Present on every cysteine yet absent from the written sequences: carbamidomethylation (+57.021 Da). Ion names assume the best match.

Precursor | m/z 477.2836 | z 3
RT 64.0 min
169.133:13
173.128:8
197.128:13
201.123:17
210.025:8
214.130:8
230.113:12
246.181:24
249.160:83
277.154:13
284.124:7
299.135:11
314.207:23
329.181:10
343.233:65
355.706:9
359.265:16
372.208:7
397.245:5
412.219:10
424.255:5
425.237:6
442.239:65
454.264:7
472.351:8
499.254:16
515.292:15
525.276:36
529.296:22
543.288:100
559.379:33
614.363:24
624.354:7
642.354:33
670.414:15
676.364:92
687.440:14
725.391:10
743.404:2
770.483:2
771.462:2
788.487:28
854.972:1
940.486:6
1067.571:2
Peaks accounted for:
| m/z | ion |
|---|---|
| 246.181 | y2 +VK |
| 359.265 | y3 +L |
| 472.351 | y4 +L |
| 559.379 | y5 +S |
| 687.440 | y6 +Q |
| 788.487 | y7 +T |
| 214.130 | b2 +GR |
| 442.239 | b4 +ID |
| 543.288 | b5 +T |
| 642.354 | b6 +V |
| 743.404 | b7 +T |
| 372.208 | b7²⁺ |
| 670.414 | y6-NH3 |
| 770.483 | y7-H2O |
| 771.462 | y7-NH3 |
| 525.276 | b5-H2O |
| 725.391 | b7-H2O |
| 940.486 | b9-H2O |
| 515.292 | a5 |
| 614.363 | a6 |
| 173.128 | int TV-CO |
| 201.123 | int TV |
| 230.113 | int TQ |
| 314.207 | int SLL |
| 329.181 | int VTQ |
Leading candidate: GRIDTVTQSLLVK
Certainty: 99%
PTMs: none; Calculated mass: 1428.8300 Da; Precursor error: -0.7 ppm; Explained intensity: 57%; Bond coverage: 9 of 12; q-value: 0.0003; From protein: Alpha-2-macroglobulin (LOC106580921, A0A1S3NRT6); Residues: 909-921

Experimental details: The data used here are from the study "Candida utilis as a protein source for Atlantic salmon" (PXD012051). Organism of origin: Salmo salar. The sample: material: blood plasma. The enzyme used for digestion was trypsin. Data were collected on Q Exactive.